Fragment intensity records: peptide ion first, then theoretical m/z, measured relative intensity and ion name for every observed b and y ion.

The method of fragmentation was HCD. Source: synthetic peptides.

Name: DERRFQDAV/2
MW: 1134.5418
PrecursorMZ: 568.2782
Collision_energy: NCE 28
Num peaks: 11
118.09 34 y1+
189.12 30 y2+
245.08 22 b2+
352.68 20 b5++
416.71 149 b6++
446.24 317 y7++
474.22 774 b7++
509.74 77 b8++
510.76 999 y8++
557.28 17 b4+
735.38 15 y6+

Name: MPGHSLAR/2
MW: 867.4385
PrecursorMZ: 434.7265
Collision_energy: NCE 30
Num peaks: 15
175.12 52 y1+
229.10 29 b2+
246.16 15 y2+
286.12 27 b3+
292.17 250 y5++
320.68 156 y6++
359.24 37 y3+
369.21 999 y7++
423.18 10 b4+
446.27 243 y4+
510.21 3 b5+
583.33 110 y5+
640.35 370 y6+
694.33 4 b7+
737.41 411 y7+

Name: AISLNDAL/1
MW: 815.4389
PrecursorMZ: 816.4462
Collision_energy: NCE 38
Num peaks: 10
132.10 68 y1+
185.13 999 b2+
203.14 108 y2+
272.16 868 b3+
318.17 20 y3+
385.24 23 b4+
432.21 19 y4+
499.29 18 b5+
614.31 22 b6+
685.35 5 b7+

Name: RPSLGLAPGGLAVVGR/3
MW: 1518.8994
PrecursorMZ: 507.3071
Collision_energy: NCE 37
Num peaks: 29
175.12 130 y1+
215.64 6 y4++
232.14 109 y2+
254.16 14 b2+
256.15 8 b5++
312.70 24 b6++
331.21 254 y3+
348.21 31 b7++
396.74 7 b8++
413.25 320 y9++
425.25 18 b9++
430.28 388 y4+
448.77 17 y10++
453.76 18 b10++
454.28 21 b4+
501.31 803 y5+
510.30 16 b11++
511.30 409 b5+
614.40 119 y6+
624.38 637 b6+
671.42 344 y7+
695.42 822 b7+
728.44 999 y8+
825.49 597 y9+
849.49 27 b9+
896.53 25 y10+
906.52 306 b10+
1019.60 17 b11+
1090.64 22 b12+

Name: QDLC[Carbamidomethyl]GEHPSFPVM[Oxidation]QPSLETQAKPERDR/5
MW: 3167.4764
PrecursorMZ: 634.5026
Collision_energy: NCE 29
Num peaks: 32
175.12 80 y1+
244.09 37 b2+
290.15 4 y2+
336.67 4 y5++
357.18 38 b3+
367.53 5 y9+++
436.24 10 y7++
446.25 11 y3+
448.24 8 y11+++
477.25 4 y12+++
500.27 9 y8++
509.60 238 y13+++
512.71 9 b9++
550.79 59 y9++
552.29 4 y14+++
586.25 209 b10++
601.30 33 y15+++
615.32 125 y10++
634.32 192 y16+++
666.67 26 y17+++
671.86 127 y11++
684.31 168 b12++
715.37 162 y12++
715.70 6 y18+++
757.82 46 b13++
763.90 999 y13++
821.85 13 b14++
827.93 137 y14++
840.33 10 b7+
901.45 60 y15++
1171.48 23 b10+
1367.60 6 b12+

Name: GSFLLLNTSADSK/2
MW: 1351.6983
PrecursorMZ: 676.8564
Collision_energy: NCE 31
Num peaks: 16
145.06 12 b2+
147.11 41 y1+
234.14 191 y2+
292.13 384 b3+
349.17 126 y3+
405.21 322 b4+
420.21 120 y4+
507.24 183 y5+
518.30 127 b5+
608.29 225 y6+
631.38 22 b6+
722.33 610 y7+
835.42 999 y8+
948.50 772 y9+
1061.58 189 y10+
1208.65 13 y11+

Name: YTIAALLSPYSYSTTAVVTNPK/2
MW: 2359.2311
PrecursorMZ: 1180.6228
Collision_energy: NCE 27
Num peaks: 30
147.11 10 y1+
244.17 92 y2+
265.12 33 b2+
358.21 47 y3+
378.20 34 b3+
449.24 62 b4+
459.26 95 y4+
520.28 166 b5+
558.32 150 y5+
633.36 288 b6+
657.39 67 y6+
728.43 213 y7+
746.44 123 b7+
764.39 47 y14++
807.90 21 y15++
829.48 33 y8+
833.48 98 b8+
930.53 35 y9+
930.53 35 b9+
1017.56 110 y10+
1180.62 123 y11+
1180.62 123 b11+
1267.65 67 y12+
1430.72 48 y13+
1430.72 48 b13+
1527.77 999 y14+
1614.80 677 y15+
1727.89 236 y16+
1840.97 55 y17+
1912.01 20 y18+

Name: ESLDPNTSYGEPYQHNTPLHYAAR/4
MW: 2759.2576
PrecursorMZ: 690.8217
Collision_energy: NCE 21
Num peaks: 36
217.08 50 b2+
309.16 8 y5++
330.17 13 b3+
445.19 84 b4+
480.26 8 y4+
521.78 4 y9++
523.26 99 y13+++
566.28 5 y14+++
585.29 80 y15+++
590.30 19 y10++
617.32 6 y5+
639.64 93 y16+++
654.33 9 y11++
656.29 6 b6+
668.65 110 y17+++
702.33 76 y18+++
735.87 5 y12++
740.35 54 y19+++
757.34 11 b7+
761.01 5 b20+++
772.70 999 y20+++
784.39 122 y13++
811.04 171 y21+++
827.45 9 y7+
844.37 10 b8+
848.73 46 y22+++
848.91 8 y14++
877.42 73 y15++
877.75 4 y23+++
958.96 38 y16++
1002.47 29 y17++
1007.43 4 b9+
1053.00 24 y18++
1110.02 6 y19++
1158.54 4 y20++
1193.50 7 b11+

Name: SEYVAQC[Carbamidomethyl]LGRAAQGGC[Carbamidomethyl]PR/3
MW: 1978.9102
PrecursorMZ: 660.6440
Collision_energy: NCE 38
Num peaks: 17
175.12 302 y1+
217.08 539 b2+
272.17 113 y2+
380.15 181 b3+
489.22 69 y4+
515.25 104 y10++
546.25 136 y5+
571.80 91 y11++
618.30 44 b11++
651.81 281 y12++
674.30 78 y6+
715.84 323 y13++
745.34 146 y7+
751.36 999 y14++
800.89 335 y15++
816.38 170 y8+
882.43 229 y16++

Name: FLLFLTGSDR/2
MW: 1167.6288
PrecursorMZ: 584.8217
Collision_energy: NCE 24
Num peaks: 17
175.12 34 y1+
261.16 999 b2+
290.15 11 y2+
374.24 501 b3+
377.18 41 y3+
398.20 12 y7++
434.20 386 y4+
454.75 150 y8++
511.29 9 y9++
521.31 208 b4+
535.25 724 y5+
634.40 90 b5+
648.33 755 y6+
735.44 59 b6+
795.40 988 y7+
908.48 959 y8+
1021.57 45 y9+

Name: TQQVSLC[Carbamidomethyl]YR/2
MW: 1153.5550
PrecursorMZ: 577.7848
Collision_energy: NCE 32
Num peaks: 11
175.12 60 y1+
230.11 420 b2+
338.18 51 y2+
349.67 11 y5++
358.17 160 b3+
457.24 15 b4+
498.21 112 y3+
611.30 107 y4+
698.33 696 y5+
797.40 522 y6+
925.46 999 y7+

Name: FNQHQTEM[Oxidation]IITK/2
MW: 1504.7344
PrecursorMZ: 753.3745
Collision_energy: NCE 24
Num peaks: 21
147.11 201 y1+
248.16 999 y2+
262.12 260 b2+
361.24 335 y3+
390.18 206 b3+
516.71 332 b8++
527.24 255 b4+
558.79 409 y9++
573.26 187 b9++
622.82 367 y10++
655.29 465 b5+
679.84 363 y11++
680.32 430 b11++
750.41 196 y6+
756.34 145 b6+
851.45 488 y7+
979.51 505 y8+
1032.42 158 b8+
1116.57 585 y9+
1145.50 440 b9+
1258.59 689 b10+